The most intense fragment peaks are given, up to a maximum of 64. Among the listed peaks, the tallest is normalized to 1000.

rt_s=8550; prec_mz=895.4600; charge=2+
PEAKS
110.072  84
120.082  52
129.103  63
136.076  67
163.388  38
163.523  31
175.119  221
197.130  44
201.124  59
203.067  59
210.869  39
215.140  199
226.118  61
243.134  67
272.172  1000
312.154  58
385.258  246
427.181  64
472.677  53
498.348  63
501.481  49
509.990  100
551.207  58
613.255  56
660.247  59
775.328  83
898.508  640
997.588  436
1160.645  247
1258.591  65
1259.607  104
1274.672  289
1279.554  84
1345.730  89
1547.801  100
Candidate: EISDANYVSNQALIPR
Est. probability: 99%
PTMs: none
Calculated mass: 1788.9006 Da
Share of listed intensity explained: 80%
Protein's organism: Homo sapiens
Precursor neutral mass: 1788.905 Da
Stretches of unproven order: E1-I2, S3-D4, S9-A12
Annotated peaks: 136.076 imm(Y), 175.119 y1, 201.124 internal IS, 203.067 internal SD, 215.140 a2, 243.134 b2, 272.172 y2, 312.154 b3-H2O, 385.258 y3, 427.181 b4-H2O, 498.348 y4, 613.255 b6-NH3, 775.328 b7-H2O, 898.508 y8, 997.588 y9, 1160.645 y10, 1274.672 y11, 1345.730 y12, 1547.801 y14

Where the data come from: Sample organism: Homo sapiens. Experimental condition: strain: HEK293T; material: cells; method: Q Exactive, data-dependent MS/MS. The digestion used trypsin. Ions fragmented via HCD.